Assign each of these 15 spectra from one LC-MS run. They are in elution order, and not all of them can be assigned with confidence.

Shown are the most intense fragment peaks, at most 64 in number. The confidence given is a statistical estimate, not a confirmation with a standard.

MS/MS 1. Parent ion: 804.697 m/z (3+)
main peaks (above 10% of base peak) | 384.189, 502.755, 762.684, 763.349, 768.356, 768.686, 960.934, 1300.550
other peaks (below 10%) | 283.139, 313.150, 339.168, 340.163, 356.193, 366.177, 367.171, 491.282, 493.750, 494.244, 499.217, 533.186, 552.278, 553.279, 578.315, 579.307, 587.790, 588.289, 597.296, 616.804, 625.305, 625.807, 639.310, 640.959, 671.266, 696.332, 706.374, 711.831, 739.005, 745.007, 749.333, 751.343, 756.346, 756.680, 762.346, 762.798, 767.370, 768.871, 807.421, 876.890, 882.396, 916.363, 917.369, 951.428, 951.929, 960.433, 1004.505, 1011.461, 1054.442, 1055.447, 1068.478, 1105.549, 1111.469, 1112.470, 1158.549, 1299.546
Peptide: unidentified

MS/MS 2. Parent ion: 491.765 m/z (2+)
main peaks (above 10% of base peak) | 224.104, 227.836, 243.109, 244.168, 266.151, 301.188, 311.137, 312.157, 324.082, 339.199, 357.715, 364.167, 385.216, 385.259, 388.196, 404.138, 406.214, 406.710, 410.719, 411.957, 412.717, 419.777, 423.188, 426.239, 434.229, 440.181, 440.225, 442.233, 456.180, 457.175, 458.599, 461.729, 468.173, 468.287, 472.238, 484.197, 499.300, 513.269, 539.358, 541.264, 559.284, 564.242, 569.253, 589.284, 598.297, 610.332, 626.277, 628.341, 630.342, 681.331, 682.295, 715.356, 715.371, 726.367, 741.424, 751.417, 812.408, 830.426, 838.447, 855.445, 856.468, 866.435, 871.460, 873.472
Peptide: (cam)-LPDDQIPK, probability 40%
Peak labels: 244.168 (y2), 715.356 (y6), 812.408 (y7), 406.710 (y7++), 626.277 (b5), 468.287 (y4-NH3)

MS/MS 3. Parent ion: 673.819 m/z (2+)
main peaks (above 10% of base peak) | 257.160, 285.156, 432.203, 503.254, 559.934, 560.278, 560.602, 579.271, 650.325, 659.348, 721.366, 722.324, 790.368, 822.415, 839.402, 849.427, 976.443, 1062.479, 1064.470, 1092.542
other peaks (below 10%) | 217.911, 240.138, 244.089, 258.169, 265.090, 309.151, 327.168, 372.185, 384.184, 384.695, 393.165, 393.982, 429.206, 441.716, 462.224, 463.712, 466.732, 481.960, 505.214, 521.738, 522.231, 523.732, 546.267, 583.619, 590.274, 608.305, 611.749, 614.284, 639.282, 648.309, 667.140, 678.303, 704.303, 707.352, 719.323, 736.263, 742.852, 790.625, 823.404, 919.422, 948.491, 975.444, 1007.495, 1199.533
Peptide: (cam)-NLSGQPNFPC(cam)R, probability 65%
Peak labels: 432.203 (y3), 579.271 (y4), 790.368 (y6), 975.444 (y8), 1062.479 (y9), 285.156 (b2), 372.185 (b3), 429.206 (b4), 257.160 (a2)

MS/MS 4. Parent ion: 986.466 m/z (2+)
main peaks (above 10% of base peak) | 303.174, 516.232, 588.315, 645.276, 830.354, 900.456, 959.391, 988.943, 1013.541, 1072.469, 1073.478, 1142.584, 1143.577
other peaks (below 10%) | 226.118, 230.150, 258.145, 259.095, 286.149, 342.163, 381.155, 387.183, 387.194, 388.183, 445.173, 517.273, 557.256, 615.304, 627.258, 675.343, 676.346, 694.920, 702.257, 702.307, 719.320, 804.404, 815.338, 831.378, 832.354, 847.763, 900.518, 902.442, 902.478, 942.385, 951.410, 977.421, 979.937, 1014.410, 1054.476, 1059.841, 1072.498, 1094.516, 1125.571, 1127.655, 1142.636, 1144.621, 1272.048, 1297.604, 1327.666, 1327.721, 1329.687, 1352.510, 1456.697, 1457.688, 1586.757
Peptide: (cam)-SLEEEGQELPQSADVQR, probability 75%
Peak labels: 303.174 (y2), 517.273 (y4), 588.315 (y5), 675.343 (y6), 900.456 (y8), 1013.541 (y9), 1142.584 (y10), 1327.666 (y12), 1456.697 (y13), 258.145 (b2), 387.183 (b3), 516.232 (b4), 645.276 (b5), 702.307 (b6), 830.354 (b7), 959.391 (b8), 1072.469 (b9), 1297.604 (b11), 286.149 (y2-NH3), 1125.571 (y10-NH3), 627.258 (b5-H2O), 942.385 (b8-NH3), 1054.476 (b9-H2O), 230.150 (a2), 226.118 (int(PQ)), 259.095 (int(EE)), 1143.577 (y10 M+1), 1457.688 (y13 M+1)

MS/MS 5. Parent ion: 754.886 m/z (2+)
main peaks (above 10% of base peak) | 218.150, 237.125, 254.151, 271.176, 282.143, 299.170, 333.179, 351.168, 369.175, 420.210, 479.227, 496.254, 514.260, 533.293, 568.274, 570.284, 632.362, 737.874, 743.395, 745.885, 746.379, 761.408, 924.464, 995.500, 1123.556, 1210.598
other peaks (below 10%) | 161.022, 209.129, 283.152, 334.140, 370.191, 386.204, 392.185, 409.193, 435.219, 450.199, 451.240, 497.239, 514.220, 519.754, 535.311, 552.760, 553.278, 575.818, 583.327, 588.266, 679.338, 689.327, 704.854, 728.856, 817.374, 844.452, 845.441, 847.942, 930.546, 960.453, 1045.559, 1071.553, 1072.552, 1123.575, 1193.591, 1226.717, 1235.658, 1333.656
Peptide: (cam)-QISQAYEVLSDAK, probability 60%
Peak labels: 218.150 (y2), 333.179 (y3), 420.210 (y4), 533.293 (y5), 632.362 (y6), 761.408 (y7), 924.464 (y8), 995.500 (y9), 1123.556 (y10), 1210.598 (y11), 299.170 (b2), 386.204 (b3), 514.260 (b4), 743.395 (y7-H2O), 553.278 (y10-H2O++), 1193.591 (y11-NH3), 282.143 (b2-NH3), 369.175 (b3-NH3), 496.254 (b4-H2O), 497.239 (b4-NH3), 568.274 (b5-NH3), 1071.553 (b9-H2O), 1072.552 (b9-NH3), 271.176 (a2), 745.885 (parent-H2O++), 746.379 (parent-NH3++), 392.185 (int(YEV)), 450.199 (int(SQAY))

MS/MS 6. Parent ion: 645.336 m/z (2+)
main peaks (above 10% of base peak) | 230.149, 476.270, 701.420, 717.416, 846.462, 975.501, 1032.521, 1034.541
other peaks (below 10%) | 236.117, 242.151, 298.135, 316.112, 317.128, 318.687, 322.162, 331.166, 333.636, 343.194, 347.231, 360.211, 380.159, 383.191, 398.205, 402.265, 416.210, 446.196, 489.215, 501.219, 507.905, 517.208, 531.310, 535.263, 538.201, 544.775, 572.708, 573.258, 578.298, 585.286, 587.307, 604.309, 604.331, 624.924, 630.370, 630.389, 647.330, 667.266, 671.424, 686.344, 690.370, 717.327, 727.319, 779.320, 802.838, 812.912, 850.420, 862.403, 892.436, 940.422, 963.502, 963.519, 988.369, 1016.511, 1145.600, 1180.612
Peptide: unassigned

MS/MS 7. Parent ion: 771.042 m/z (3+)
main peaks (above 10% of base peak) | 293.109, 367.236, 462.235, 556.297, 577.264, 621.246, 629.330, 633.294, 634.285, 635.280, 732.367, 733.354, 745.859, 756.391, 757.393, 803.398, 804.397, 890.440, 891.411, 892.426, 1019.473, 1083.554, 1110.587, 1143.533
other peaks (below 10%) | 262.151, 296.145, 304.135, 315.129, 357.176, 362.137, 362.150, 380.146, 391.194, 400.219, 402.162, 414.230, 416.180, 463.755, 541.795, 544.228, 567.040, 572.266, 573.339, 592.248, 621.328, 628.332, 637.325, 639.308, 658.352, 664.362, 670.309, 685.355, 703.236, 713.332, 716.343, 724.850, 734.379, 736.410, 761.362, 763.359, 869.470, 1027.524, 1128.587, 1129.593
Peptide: QASLLGDANIHGHTESM(ox)ISAEL picked at isotope +1, probability 25%; QTLGQGSEVLTYSQSDAQRDK, probability 20%
Peak labels (top candidate): 400.219 (b4), 685.355 (b7), 756.391 (b8), 757.393 (b8 M+1)

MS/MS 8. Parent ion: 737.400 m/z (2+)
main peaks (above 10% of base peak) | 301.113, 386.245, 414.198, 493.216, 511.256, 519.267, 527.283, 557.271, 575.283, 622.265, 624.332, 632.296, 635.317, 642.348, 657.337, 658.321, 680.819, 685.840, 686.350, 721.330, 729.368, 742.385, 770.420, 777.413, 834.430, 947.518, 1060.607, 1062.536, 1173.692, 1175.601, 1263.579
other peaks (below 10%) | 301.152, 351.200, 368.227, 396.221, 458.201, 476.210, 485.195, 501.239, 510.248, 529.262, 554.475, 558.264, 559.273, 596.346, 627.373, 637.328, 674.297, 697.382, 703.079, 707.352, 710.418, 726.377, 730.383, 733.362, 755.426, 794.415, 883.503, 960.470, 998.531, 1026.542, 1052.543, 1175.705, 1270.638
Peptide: (cam)-DQLLLGPTYATPK, probability 35%
Peak labels: 777.413 (y7), 834.430 (y8), 947.518 (y9), 1060.607 (y10), 1173.692 (y11), 301.113 (b2), 414.198 (b3), 527.283 (b4), 697.382 (b6), 510.248 (b4-NH3)

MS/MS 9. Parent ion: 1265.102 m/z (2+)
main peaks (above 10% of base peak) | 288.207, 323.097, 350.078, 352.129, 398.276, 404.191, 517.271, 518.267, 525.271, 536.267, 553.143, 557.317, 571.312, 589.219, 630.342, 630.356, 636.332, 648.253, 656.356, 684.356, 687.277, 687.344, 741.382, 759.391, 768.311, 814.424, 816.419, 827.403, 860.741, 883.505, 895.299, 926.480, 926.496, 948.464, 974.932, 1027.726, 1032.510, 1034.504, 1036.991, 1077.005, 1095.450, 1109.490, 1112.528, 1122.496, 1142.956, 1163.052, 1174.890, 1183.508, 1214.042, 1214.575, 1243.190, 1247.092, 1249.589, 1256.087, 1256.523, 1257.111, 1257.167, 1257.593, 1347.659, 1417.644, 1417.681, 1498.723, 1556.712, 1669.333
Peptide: not identified

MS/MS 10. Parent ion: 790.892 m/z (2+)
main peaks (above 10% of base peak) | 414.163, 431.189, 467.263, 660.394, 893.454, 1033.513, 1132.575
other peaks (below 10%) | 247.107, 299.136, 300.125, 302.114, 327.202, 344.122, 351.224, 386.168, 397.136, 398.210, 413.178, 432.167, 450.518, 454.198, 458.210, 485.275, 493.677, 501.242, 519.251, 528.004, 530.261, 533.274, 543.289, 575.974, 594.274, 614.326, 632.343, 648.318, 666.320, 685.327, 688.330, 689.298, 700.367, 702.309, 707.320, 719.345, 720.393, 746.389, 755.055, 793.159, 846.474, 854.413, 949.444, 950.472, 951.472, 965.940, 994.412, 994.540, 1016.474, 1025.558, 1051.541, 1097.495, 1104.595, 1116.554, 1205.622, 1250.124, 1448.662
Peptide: (cam)-GVLSAFNFGTVPSNN, probability 65%
Peak labels: 247.107 (y2), 431.189 (y4), 530.261 (y5), 688.330 (y7), 949.444 (y9), 327.202 (b3), 485.275 (b5), 632.343 (b6), 746.389 (b7), 893.454 (b8), 950.472 (b9), 1051.541 (b10), 413.178 (y4-H2O), 414.163 (y4-NH3), 467.263 (b5-H2O), 614.326 (b6-H2O), 1033.513 (b10-H2O), 1132.575 (b11-H2O), 299.136 (int(PSN))

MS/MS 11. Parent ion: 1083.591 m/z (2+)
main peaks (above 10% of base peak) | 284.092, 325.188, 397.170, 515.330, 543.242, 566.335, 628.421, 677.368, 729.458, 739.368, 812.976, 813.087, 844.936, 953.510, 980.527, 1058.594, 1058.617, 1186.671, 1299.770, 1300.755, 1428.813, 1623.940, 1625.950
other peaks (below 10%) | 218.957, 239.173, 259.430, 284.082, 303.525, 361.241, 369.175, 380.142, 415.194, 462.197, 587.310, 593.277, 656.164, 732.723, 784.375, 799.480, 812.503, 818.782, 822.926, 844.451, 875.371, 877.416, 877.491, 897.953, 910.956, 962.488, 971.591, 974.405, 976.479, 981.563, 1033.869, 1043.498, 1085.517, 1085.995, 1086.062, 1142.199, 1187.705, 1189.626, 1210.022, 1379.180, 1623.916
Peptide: (cam)-EDLQPVQIQSLETLGVLAR, probability 65%; E(cam)DLQPVQIQSLETLGVLAR, probability 5%; ED(cam)LQPVQIQSLETLGVLAR, probability 5%
Peak labels (top candidate): 515.330 (y5), 628.421 (y6), 729.458 (y7), 971.591 (y9), 1058.617 (y10), 1186.671 (y11), 1299.770 (y12), 1623.940 (y15), 543.242 (b4), 739.368 (b6), 981.563 (y18-H2O++), 284.092 (b2-H2O), 397.170 (b3-H2O), 962.488 (b8-H2O), 325.188 (int(QPV))

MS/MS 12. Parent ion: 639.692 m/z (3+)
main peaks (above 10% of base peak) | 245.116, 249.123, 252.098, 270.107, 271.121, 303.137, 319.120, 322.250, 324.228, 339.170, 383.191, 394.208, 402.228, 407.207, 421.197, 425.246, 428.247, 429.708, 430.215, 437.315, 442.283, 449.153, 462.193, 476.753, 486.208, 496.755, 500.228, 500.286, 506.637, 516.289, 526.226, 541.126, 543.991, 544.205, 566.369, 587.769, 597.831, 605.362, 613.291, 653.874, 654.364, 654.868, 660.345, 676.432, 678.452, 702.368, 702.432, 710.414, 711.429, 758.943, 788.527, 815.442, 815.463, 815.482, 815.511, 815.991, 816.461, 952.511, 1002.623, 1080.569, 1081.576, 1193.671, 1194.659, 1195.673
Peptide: (cam)-ETLPLLLQHLWQVNR, probability 65%; E(cam)TLPLLLQHLWQVNR, probability 5%
Peak labels (top candidate): 516.289 (y4), 702.368 (y5), 952.511 (y7), 1080.569 (y8), 653.874 (y10++), 710.414 (y11++), 758.943 (y12++), 815.482 (y13++), 543.991 (y13+++), 270.107 (b2-H2O), 383.191 (b3-H2O), 324.228 (int(LPL)), 437.315 (int(LPLL)), 702.432 (int(PLLLQH)), 815.991 (y13++ M+1), 1081.576 (y8 M+1)

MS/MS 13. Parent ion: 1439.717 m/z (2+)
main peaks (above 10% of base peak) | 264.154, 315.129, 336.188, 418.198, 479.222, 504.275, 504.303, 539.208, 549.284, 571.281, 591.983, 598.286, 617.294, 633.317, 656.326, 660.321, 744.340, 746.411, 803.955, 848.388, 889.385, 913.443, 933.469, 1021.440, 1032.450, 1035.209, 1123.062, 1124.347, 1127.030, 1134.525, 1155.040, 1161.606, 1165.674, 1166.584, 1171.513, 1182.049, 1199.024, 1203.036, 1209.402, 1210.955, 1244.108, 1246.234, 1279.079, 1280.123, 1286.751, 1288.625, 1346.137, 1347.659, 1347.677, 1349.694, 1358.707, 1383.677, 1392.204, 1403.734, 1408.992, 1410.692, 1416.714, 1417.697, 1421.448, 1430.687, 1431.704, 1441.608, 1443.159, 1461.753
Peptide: SVTTSASGSENLTLIQ(deam)QEVDALEELSR, probability 50%; SVTTSASGSENLTLIQQEVDALEELSR picked at isotope +1, probability 35%
Protein match: Golgi pH regulator A (GPR89A, B7ZAQ6)
Peak labels (top candidate): 504.275 (y4), 633.317 (y5), 746.411 (y6), 1288.625 (y11), 1417.697 (y12), 1123.062 (y20++), 1166.584 (y21++), 1021.440 (b11), 1134.525 (b12), 1461.753 (b15), 889.385 (b10-H2O), 1430.687 (parent-H2O++)

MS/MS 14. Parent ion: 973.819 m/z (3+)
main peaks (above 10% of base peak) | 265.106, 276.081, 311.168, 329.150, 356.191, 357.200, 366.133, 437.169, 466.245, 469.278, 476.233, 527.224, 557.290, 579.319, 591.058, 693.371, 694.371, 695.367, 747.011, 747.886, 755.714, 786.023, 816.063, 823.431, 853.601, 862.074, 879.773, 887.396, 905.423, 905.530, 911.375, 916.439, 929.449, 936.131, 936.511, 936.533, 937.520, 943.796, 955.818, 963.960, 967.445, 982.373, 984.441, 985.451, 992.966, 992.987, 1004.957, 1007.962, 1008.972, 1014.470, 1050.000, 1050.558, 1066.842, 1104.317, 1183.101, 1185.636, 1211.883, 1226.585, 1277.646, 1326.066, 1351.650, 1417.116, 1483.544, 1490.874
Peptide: (cam)-ALNIPEQLPQWDMC(cam)NFLVNLQYR, probability 40%
Peak labels: 466.245 (y3), 579.319 (y4), 693.371 (y5), 905.530 (y7), 356.191 (b3), 469.278 (b4), 695.367 (b6), 823.431 (b7), 936.511 (b8), 527.224 (int(PQWD)), 937.520 (b8 M+1)

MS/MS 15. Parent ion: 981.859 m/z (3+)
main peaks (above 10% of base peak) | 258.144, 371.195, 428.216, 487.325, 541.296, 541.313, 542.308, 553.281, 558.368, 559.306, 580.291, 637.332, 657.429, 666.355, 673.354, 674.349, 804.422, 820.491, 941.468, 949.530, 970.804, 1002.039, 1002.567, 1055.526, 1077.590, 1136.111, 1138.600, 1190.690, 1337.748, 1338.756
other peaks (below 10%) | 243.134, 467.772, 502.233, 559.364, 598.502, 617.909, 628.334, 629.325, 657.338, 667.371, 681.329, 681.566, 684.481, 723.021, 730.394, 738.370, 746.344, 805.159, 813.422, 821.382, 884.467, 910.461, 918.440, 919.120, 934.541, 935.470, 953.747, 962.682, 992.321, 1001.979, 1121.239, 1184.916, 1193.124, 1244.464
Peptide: (cam)-ISTSLNPGNPVNNQIFLQEYVANLLK, probability 40%
Peak labels: 487.325 (y4), 558.368 (y5), 657.429 (y6), 820.491 (y7), 949.530 (y8), 1077.590 (y9), 1190.690 (y10), 1337.748 (y11), 1002.039 (y17++), 1136.111 (y20++), 1193.124 (y21++), 258.144 (b2), 559.306 (b5), 673.354 (b6), 941.468 (b9), 428.216 (b4-H2O), 541.296 (b5-H2O), 666.355 (int(PVNNQI)), 1338.756 (y11 M+1)

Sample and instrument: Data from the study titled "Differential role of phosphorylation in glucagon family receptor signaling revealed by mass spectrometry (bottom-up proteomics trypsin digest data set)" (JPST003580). The sample is from Homo sapiens. Recorded for this sample: strain: FreeStyle 293-F; material: cells; treatment: vehicle (DMSO); time: 10 min. Protease used: trypsin.